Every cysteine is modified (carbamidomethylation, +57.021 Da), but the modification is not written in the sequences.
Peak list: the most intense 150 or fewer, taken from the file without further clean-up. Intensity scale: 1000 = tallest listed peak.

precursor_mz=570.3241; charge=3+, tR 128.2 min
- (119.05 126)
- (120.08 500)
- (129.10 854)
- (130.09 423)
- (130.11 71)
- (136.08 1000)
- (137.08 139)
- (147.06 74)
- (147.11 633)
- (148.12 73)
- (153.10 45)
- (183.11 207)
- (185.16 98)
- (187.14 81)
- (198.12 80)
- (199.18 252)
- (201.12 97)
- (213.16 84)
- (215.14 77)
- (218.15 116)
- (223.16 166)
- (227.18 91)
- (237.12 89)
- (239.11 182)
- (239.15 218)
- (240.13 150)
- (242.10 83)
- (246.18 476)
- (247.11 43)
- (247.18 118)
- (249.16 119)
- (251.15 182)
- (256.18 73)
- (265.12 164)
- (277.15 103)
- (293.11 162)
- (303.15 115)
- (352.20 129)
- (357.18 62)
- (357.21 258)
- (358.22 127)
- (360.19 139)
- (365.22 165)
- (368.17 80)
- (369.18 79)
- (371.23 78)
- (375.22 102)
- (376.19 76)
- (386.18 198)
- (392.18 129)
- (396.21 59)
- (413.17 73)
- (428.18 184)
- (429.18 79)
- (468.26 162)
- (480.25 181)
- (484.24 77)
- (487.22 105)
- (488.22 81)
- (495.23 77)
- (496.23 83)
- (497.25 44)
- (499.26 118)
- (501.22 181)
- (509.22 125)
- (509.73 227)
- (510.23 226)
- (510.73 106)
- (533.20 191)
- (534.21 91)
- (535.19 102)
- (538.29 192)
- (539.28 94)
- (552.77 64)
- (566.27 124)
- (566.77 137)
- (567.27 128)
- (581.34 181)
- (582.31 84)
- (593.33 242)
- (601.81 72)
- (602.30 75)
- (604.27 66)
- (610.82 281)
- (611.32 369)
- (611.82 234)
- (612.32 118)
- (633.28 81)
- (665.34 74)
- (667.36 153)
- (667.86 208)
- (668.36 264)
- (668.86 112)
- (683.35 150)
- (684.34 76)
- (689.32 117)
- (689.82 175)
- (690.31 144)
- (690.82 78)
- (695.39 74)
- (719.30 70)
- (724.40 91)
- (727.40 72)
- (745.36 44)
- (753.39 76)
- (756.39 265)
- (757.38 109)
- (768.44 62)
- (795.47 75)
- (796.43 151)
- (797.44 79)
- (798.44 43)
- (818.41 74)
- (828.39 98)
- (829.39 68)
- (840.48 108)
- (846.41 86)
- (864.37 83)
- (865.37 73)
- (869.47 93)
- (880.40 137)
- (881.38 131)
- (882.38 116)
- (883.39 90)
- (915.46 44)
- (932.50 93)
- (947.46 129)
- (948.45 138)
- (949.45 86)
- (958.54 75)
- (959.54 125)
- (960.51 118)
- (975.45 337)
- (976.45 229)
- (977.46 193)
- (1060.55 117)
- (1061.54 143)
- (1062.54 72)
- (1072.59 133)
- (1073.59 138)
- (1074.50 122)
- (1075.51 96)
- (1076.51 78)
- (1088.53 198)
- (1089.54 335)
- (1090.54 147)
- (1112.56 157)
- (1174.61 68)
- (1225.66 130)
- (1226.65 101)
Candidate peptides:
- ILEKIDQLYLDFAK, near certain
Mods: none
Calculated mass: 1707.9447 Da
Error: +3.4 ppm
Cleavages seen: 11 of 13
Species: Mytilus edulis
Fragment annotation:
F immonium	120.08
y1-H2O	129.10
y1-NH3	130.09
y1-H2O iso1	130.11
Y immonium	136.08
Y immonium iso1	137.08
y1	147.11
y1 iso1	148.12
y3^2+	183.11
a2	199.18
y2-NH3	201.12
y2	218.15
b2	227.18
internal IDQ	357.18
internal KID	357.21
internal KID iso1	358.22
y3	365.22
internal LEK	371.23
internal LDF	376.19
internal YLD	392.18
y4	480.25
y8^2+	499.26
y5	593.33
y11-H2O^2+	668.36
y11-H2O^2+ iso1	668.86
b6-NH3	695.39
y6	756.39
b7	840.48
y7	869.47
y9	1112.56
y10	1225.66

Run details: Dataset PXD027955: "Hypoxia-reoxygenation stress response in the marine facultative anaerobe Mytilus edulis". Sample source (organism): Mytilus edulis. The sample: material: digestive gland mitochondria; extract: phosphoprotein enrichment; treatment: hypoxia-reoxygenation (10 min anoxia, 15 min reoxygenation). Enzyme used for proteolysis: trypsin. Instrument = Q Exactive.